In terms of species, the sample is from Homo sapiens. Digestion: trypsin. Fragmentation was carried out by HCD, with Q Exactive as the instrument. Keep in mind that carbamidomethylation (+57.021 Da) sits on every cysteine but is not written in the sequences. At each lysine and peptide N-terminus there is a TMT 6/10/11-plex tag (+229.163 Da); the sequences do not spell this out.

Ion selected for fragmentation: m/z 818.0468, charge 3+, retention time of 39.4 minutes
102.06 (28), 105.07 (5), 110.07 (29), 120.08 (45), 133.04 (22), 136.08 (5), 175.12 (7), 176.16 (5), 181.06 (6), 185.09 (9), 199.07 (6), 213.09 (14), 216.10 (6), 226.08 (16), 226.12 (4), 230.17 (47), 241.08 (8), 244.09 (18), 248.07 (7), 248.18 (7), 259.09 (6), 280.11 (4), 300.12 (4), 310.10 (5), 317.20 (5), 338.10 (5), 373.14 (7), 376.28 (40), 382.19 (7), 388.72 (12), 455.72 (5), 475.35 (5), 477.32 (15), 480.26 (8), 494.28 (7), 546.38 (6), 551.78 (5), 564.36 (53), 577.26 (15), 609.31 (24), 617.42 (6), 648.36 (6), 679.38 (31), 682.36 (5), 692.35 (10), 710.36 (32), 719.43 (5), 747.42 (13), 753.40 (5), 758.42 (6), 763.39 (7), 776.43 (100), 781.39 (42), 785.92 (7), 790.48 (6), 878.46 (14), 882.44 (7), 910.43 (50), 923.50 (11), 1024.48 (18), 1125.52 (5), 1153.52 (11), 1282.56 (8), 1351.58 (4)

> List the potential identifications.
SYETAENEESCFPDSTK [0.99]

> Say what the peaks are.
* 102.06 = imm. E
* 120.08 = imm. F
* 133.04 = imm. C(cam)
* 136.08 = imm. Y
* 185.09 = PD-CO internal
* 213.09 = PD internal
* 216.10 = EN-CO internal
* 226.08 = EN-H2O internal
* 230.17 = tag ion
* 241.08 = EE-H2O internal
* 244.09 = EN internal
* 248.07 = SC internal
* 259.09 = EE internal
* 300.12 = PDS internal
* 317.20 = b_1
* 373.14 = ENE internal
* 376.28 = y_1
* 388.72 = y_5²⁺
* 477.32 = y_2
* 480.26 = b_2
* 564.36 = y_3
* 609.31 = b_3
* 679.38 = y_4
* 682.36 = a_4
* 692.35 = b_4-H2O
* 710.36 = b_4
* 753.40 = a_5
* 758.42 = y_5-H2O
* 763.39 = b_5-H2O
* 776.43 = y_5
* 781.39 = b_5
* 882.44 = a_6
* 910.43 = b_6
* 923.50 = y_6
* 1024.48 = b_7
* 1125.52 = a_8
* 1153.52 = b_8
* 1282.56 = b_9
* 1351.58 = b_10-H2O

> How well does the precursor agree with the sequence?
By calculation the m/z is 818.0457, which means an error of +1.3 ppm.

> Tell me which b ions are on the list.
b1, b2, b3, b4, b5, b6, b7, b8 and b9.

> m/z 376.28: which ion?
m/z 376.28 is y_1: the last residue (K), charge 1+.

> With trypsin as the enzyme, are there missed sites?
The peptide contains none.